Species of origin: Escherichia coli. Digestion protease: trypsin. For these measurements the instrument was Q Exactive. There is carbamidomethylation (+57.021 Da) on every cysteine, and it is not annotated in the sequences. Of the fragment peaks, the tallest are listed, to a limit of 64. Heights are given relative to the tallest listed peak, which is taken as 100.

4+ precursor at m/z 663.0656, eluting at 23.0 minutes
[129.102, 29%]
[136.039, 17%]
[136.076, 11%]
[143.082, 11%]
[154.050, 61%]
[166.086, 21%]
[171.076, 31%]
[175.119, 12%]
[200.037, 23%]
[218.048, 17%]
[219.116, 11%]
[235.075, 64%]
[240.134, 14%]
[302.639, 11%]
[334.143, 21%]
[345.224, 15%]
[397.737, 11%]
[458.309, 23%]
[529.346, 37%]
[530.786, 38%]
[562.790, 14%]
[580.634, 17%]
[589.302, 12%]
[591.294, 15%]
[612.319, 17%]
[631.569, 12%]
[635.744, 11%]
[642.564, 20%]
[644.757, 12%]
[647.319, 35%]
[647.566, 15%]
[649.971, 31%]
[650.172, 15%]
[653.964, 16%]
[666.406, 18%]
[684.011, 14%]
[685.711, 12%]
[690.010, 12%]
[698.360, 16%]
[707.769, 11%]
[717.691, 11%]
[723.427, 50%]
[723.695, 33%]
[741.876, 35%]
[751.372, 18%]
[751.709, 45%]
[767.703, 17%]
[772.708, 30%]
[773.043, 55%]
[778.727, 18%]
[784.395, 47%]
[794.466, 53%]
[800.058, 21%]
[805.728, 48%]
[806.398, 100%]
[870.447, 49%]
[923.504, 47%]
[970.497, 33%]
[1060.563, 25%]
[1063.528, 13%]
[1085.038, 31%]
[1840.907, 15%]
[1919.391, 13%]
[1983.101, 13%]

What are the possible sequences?
SM[Oxidation]VM[Oxidation]TEAQKESTAYHEAGHAIIGR, confident

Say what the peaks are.
imm(Y) at 136.076 | b_2-64 at 171.076 | y_1 at 175.119 | b_2 at 235.075 | b_3 at 334.143 | y_3 at 345.224 | y_8^2+ at 397.737 | y_4 at 458.309 | y_5 at 529.346 | y_10^2+ at 530.786 | y_16^3+ at 580.634 | y_11^2+ at 612.319 | y_6 at 666.406 | y_19^3+ at 690.010 | y_13^2+ at 698.360 | y_7 at 723.427 | y_20^3+ at 723.695 | y_14^2+ at 741.876 | y_21^3+ at 772.708 | y_21^3+ iso1 at 773.043 | y_8 at 794.466 | y_22^3+ at 805.728 | y_15^2+ at 806.398 | y_16^2+ at 870.447 | y_9 at 923.504 | y_10 at 1060.563 | y_20^2+ at 1085.038

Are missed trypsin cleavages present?
1 missed: after K9.

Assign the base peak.
Ion y_15^2+ is the peak at m/z 806.398: the last 15 residues (ESTAYHEAGHAIIGR), charge 2+.

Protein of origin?
ATP-dependent zinc metalloprotease FtsH (ftsH, Q8X9L0), residues 400 to 423.